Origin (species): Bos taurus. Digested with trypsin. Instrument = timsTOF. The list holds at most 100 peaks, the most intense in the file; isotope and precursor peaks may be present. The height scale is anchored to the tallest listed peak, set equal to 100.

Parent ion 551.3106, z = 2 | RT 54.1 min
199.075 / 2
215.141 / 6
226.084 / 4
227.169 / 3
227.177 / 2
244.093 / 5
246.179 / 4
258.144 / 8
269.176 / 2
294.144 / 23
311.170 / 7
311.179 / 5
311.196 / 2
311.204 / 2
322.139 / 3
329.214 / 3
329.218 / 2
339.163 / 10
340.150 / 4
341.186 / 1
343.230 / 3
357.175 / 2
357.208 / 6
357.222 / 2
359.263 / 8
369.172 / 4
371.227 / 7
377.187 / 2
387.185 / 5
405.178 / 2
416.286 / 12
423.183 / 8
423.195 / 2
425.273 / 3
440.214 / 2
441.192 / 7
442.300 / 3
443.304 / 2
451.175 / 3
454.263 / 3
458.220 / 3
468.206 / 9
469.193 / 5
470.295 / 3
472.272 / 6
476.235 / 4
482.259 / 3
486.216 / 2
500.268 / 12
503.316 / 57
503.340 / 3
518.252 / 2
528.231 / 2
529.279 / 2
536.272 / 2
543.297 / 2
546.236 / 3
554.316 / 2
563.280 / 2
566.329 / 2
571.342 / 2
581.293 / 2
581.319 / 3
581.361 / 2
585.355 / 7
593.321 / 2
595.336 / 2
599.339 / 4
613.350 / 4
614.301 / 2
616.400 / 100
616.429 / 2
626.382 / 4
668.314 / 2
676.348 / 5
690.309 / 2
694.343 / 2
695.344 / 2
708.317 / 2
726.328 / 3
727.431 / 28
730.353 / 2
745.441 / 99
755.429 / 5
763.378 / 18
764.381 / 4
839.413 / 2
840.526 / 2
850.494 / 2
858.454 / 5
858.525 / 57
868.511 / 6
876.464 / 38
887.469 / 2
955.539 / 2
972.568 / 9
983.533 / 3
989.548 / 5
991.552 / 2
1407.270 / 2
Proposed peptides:
1. ENLEKDLLK	high
Calculated monoisotopic mass: 1100.6077 Da
Matched intensity: 47%
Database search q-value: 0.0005
Source protein: Zinc finger and SCAN domain containing 5B (LOC532036, A0AAA9S9B8)
Residues: 219-227
Organism: Bos taurus
Precursor neutral mass: 1100.607 Da
Stretches of unproven order: K5-K9
Matched peaks: b2-H2O (226.084) | b2 (244.093) | int. EK (258.144) | b3-H2O (339.163) | b3-NH3 (340.150) | b3 (357.175) | int. LEK (371.227) | a4 (458.220) | b4-H2O (468.206) | b4-NH3 (469.193) | y4-H2O (470.295) | b4 (486.216) | y5 (616.400) | y6-H2O (727.431) | y6 (745.441) | y7 (858.525) | y8-NH3 (955.539) | y8 (972.568)
Probable second peptide in the scan: LLLSSLEEAK [z=2] - y4 (476.235) | y6 (676.348) | y7 (763.378) | y8 (876.464) | y9 (989.548)